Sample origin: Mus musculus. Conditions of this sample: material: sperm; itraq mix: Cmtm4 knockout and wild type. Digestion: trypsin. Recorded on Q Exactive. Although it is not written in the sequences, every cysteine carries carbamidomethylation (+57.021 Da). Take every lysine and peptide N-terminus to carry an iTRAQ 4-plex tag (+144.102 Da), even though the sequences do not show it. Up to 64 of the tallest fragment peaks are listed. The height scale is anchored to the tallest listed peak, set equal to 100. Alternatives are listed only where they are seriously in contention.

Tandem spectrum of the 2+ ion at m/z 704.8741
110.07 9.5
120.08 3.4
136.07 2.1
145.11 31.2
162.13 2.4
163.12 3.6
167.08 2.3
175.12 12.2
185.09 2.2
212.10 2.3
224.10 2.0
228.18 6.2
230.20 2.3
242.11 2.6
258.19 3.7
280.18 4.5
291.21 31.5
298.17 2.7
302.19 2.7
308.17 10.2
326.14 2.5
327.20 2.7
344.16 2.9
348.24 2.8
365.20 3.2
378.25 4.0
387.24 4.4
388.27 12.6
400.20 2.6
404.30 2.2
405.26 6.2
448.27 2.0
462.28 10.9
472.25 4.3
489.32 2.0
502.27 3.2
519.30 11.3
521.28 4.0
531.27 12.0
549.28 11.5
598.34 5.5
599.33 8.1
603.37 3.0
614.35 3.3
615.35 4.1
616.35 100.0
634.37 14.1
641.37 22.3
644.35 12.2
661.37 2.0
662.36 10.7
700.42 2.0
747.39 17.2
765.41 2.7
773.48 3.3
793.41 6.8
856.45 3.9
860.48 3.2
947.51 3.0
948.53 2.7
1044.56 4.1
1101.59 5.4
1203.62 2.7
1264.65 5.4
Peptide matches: {"YGPSLMPGGNK": "very strong"}
Modified residues: only the fixed ones
Precursor error: -6.2 ppm
Share of listed intensity explained: 69%
Bonds covered: 10 of 10
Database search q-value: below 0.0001
Residues whose order the peaks leave open: none
Fragment annotation:
mz,ion
136.07,imm(Y)
145.11,tag ion
167.08,internal-PS-18
185.09,internal-PS
212.10,internal-PGG
224.10,internal-GPS-18
242.11,internal-GPS
280.18,a_1
291.21,y_1
298.17,internal-PSL
308.17,b_1
326.14,internal-PGGN
365.20,b_2
405.26,y_2
462.28,y_3
519.30,y_4
521.28,a_4
531.27,b_4-18
549.28,b_4
599.33,y_5-17
616.35,y_5
634.37,a_5
644.35,b_5-18
662.36,b_5
747.39,y_6
765.41,a_6
793.41,b_6
860.48,y_7
947.51,y_8
1044.56,y_9
1101.59,y_10